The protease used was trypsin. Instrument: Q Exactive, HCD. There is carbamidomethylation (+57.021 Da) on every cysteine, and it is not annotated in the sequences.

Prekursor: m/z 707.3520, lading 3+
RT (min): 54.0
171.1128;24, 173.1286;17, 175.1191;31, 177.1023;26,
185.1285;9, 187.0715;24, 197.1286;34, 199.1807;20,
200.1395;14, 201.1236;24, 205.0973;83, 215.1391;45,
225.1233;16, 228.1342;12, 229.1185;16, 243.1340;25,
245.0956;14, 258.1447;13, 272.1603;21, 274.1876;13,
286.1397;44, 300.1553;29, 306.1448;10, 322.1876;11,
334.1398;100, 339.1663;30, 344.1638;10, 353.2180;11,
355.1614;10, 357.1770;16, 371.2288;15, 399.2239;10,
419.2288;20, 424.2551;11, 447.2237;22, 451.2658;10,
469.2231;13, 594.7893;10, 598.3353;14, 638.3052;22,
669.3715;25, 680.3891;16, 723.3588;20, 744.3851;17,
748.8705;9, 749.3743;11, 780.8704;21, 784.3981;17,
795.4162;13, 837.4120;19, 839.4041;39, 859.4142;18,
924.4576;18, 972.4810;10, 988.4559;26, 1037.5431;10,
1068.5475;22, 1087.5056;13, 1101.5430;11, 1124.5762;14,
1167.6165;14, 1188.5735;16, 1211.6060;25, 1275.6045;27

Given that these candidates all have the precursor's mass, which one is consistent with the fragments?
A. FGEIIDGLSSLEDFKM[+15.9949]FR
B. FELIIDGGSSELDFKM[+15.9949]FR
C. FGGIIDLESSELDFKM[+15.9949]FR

FGEIIDGLSSLEDFKM[+15.9949]FR, candidate A.

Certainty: 0.99
Peaks accounted for: y1 at 175.1191, a2 at 177.1023, b2 at 205.0973, internal GLS at 258.1447, internal IDG at 286.1397, internal GEI at 300.1553, a3 at 306.1448, y2 at 322.1876, b3 at 334.1398, internal IIDG at 399.2239, a4 at 419.2288, b4 at 447.2237, y3 at 469.2231, y9^2 at 594.7893, y10^2 at 638.3052, y5-CH4SO at 680.3891, y12^2 at 723.3588, y5 at 744.3851, y13-CH4SO^2 at 748.8705, y13-CH4SO^2 M+1 at 749.3743, y13^2 at 780.8704, y6-CH4SO at 795.4162, y14^2 at 837.4120, y6 at 859.4142, y7-CH4SO at 924.4576, y7 at 988.4559, y8-CH4SO at 1037.5431, y8 at 1101.5430, y9-CH4SO at 1124.5762, y9 at 1188.5735, y10-CH4SO at 1211.6060, y10 at 1275.6045
Probable co-eluting peptide: ELNILTVAVVTKPFSFEGR [z=3] - b2 at 243.1340, b3 at 357.1770, y7 at 839.4041, y9 at 1068.5475, y10 at 1167.6165